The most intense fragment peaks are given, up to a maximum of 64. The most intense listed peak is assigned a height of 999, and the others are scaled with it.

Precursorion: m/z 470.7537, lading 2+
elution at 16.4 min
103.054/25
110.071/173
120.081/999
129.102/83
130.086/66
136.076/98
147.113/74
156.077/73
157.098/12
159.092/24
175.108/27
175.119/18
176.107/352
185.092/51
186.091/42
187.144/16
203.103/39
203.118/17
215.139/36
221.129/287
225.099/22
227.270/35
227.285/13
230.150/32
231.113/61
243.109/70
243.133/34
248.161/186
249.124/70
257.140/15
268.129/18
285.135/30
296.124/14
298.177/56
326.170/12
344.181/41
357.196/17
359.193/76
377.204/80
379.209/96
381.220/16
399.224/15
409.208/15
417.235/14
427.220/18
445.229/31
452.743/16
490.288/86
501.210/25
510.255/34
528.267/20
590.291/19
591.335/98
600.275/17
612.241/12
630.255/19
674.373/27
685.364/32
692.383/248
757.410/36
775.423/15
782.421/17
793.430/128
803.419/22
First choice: FTTTLETK - 0.99
Mods: none
Elemental formula: C42H69N9O15
Mass error: +1.6 ppm
Explained intensity: 65%
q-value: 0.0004
Assigned peaks:
mz,ion
120.081,imm F
221.129,a2
692.383,y6
248.161,y2
793.430,y7
591.335,y5
490.288,y4
129.102,y1-H2O
377.204,y3
359.193,y3-H2O
147.113,y1
249.124,b2
130.086,y1-NH3
231.113,b2-H2O
185.092,int TT-H2O
344.181,int TLE
203.103,int TT
215.139,int TL
243.133,int LE
230.150,y2-H2O
445.229,int TTLE
674.373,y6-H2O
175.108,int TT-CO
187.144,int TL-CO
775.423,y7-H2O
417.235,int TTTL
326.170,int TLE-H2O

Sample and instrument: The sample was digested using trypsin. How were the ions fragmented? By HCD.